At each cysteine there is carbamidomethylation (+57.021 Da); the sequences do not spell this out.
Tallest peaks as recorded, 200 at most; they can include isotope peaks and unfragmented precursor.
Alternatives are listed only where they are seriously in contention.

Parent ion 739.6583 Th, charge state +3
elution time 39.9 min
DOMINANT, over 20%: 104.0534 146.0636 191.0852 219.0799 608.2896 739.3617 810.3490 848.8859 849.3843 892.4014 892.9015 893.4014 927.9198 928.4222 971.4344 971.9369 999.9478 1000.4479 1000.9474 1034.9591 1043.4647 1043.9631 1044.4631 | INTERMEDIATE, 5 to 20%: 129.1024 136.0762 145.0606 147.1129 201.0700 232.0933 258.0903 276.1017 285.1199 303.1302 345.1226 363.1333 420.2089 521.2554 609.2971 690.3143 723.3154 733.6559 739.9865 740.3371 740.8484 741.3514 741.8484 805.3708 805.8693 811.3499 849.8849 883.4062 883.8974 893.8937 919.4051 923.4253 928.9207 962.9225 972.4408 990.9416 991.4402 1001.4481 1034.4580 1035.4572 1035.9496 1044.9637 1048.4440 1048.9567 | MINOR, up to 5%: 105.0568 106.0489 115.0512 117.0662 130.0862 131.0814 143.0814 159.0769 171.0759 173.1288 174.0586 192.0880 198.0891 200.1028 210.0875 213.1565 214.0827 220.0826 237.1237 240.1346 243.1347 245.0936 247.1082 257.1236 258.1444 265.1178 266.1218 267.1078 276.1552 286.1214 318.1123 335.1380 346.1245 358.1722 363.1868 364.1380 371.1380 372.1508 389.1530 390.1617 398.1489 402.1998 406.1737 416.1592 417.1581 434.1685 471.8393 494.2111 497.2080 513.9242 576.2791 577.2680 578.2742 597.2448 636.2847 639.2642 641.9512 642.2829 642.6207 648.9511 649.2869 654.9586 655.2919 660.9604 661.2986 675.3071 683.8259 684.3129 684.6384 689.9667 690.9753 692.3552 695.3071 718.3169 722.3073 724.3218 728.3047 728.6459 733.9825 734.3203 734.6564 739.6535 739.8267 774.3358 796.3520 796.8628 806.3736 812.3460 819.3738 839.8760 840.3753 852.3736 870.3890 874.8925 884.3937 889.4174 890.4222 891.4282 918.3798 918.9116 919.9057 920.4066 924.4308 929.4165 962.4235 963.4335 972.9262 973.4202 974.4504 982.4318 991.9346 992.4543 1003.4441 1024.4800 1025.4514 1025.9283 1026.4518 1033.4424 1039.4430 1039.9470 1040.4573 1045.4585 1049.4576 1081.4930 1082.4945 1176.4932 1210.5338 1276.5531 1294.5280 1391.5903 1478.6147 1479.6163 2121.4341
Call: MSGSASSENREGTLSDSTGSEK 0.99
Modified residues: none; Formula: C84H141N27O41S; Protein: Trans-Golgi network integral membrane protein 2 (TGOLN2, O43493); Residues: 346-367; Residues whose order the peaks leave open: E8-N9
Marked peaks:
y_1 147.1129
y_2 276.1552
y_3 363.1868
y_4 420.2089
y_5 521.2554
y_6 608.2896
y_7 723.3154
y_8 810.3490
y_9 923.4253
y_10 1024.4800
y_11 1081.4930
y_12 1210.5338
y_13^2+ 683.8259
y_15^2+ 805.3708
y_16^2+ 848.8859
y_17^2+ 892.4014
y_18^2+ 927.9198
y_19^2+ 971.4344
y_20^2+ 999.9478
y_21^2+ 1043.4647
b_2 219.0799
b_3 276.1017
b_4 363.1333
b_5 434.1685
b_12^2+ 597.2448
b_13 1294.5280
y_1-18 129.1024
y_1-17 130.0862
y_2-18 258.1444
y_4-18 402.1998
y_13-17^2+ 675.3071
y_16-18^2+ 839.8760
y_16-17^2+ 840.3753
y_18-18^2+ 918.9116
y_18-17^2+ 919.4051
y_19-18^2+ 962.4235
y_19-17^2+ 962.9225
y_20-18^2+ 990.9416
y_20-17^2+ 991.4402
y_21-18^2+ 1034.4580
b_2-18 201.0700
b_3-18 258.0903
b_4-18 345.1226
b_5-18 416.1592
b_14-18^2+ 695.3071
a_2 191.0852
a_4 335.1380
a_5 406.1737
precursor-18^3+ 733.6559
precursor^3+ 739.6535
int SG-28 117.0662
int SA-28 131.0814
int SG 145.0606
int SA 159.0769
int SGS-18 214.0827
int SGS 232.0933
int SGSA 303.1302
imm. M 104.0534
imm. M isotope 105.0568
a_2 isotope 192.0880
b_2 isotope 220.0826
b_4-18 isotope 346.1245
b_4 isotope 364.1380
y_6 isotope 609.2971
y_7 isotope 724.3218
precursor^3+ isotope 739.9865
y_15^2+ isotope 805.8693
y_15^2+ 2nd isotope 806.3736
y_8 isotope 811.3499
y_8 2nd isotope 812.3460
y_16^2+ isotope 849.3843
y_16^2+ 2nd isotope 849.8849
y_17^2+ isotope 892.9015
y_17^2+ 2nd isotope 893.4014
y_18-17^2+ isotope 919.9057
y_18-17^2+ 2nd isotope 920.4066
y_9 isotope 924.4308
y_18^2+ isotope 928.4222
y_18^2+ 2nd isotope 928.9207
y_18^2+ 3rd isotope 929.4165
y_19^2+ isotope 971.9369
y_19^2+ 2nd isotope 972.4408
y_20-17^2+ isotope 991.9346
y_20^2+ isotope 1000.4479
y_20^2+ 2nd isotope 1000.9474
y_20^2+ 3rd isotope 1001.4481
y_21-18^2+ isotope 1034.9591
y_21-18^2+ 2nd isotope 1035.4572
y_21-18^2+ 3rd isotope 1035.9496
y_21^2+ isotope 1043.9631
y_21^2+ 2nd isotope 1044.4631
y_21^2+ 3rd isotope 1044.9637
y_11 isotope 1082.4945

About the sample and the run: Species sampled: Homo sapiens. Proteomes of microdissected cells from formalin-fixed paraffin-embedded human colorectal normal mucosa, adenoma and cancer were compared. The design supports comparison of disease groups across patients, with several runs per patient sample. Sample conditions: material: colorectal tissue, microdissected cells (FFPE); clinical group: adenoma. Digestion protease: trypsin. The fragments were produced by HCD.